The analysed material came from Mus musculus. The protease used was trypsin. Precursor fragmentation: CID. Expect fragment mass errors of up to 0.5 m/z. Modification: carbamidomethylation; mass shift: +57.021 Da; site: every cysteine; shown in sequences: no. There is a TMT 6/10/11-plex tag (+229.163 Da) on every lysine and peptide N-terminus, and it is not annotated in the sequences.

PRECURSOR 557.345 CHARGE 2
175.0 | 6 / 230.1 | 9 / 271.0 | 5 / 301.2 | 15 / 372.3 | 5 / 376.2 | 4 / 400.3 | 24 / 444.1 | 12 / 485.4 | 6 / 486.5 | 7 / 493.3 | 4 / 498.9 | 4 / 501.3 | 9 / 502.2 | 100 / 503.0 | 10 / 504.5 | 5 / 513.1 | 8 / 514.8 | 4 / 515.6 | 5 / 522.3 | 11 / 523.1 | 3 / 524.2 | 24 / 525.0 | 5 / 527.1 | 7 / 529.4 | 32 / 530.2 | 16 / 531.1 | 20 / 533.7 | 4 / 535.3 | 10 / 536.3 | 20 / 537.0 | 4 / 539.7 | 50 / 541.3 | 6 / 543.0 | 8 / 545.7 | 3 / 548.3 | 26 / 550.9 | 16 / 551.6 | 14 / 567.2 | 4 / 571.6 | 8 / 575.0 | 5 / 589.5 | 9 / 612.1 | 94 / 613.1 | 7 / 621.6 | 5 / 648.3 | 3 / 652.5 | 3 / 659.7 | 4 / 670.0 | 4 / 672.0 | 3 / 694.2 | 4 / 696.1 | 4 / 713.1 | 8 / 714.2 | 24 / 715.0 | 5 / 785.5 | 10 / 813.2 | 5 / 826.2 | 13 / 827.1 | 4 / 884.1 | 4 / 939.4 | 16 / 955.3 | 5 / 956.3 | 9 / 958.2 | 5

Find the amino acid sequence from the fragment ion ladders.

For the precursor at m/z 557.345 in charge state 2+, the neutral mass is 1112.675 Da.

Series: y; read from: C-terminus; start: water plus a proton (19.018):
y1 175.0: +156.0 = R
y? 502.2: +327.2 = a gap, not read here
y? 714.2: +212.0 = perhaps D + P, or L/I + V (order unknown)
Last y ion to MH+: 399.5 = perhaps A + V, or G + L/I, after taking off the terminal +229.16 (order unknown)

b series, N-terminal end first, starting from the mass of a proton (1.007):
b1 301.2: +300.2 = A with the terminal +229.16
b2 400.3: +99.1 = V
b4 612.1: +211.8 = perhaps D + P, or L/I + V (order unknown)
b5 713.1: +101.0 = T
b6 826.2: +113.1 = L/I
b7 939.4: +113.2 = L/I
MH+ less water exceeds the last b ion by 156.3, corresponding to R

So far the sequence reads AV[gap 211.8]TLLR, with masses in place of the unread parts. Read L as L or I.

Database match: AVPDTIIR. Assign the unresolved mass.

The gap of 211.8 is PD, calculated 212.080.
Whole peptide: calculated 1112.676 Da, measured 1112.675.

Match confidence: 98%
Ion assignments:
175.0,y1+
271.0,y2-NH3+
301.2,b1+
400.3,b2+
502.2,y4+
548.3,prec-H2O++
612.1,b4+
613.1,b4+ M+1
713.1,b5+
714.2,y6+
715.0,y6+ M+1
826.2,b6+
827.1,b6+ M+1
939.4,b7+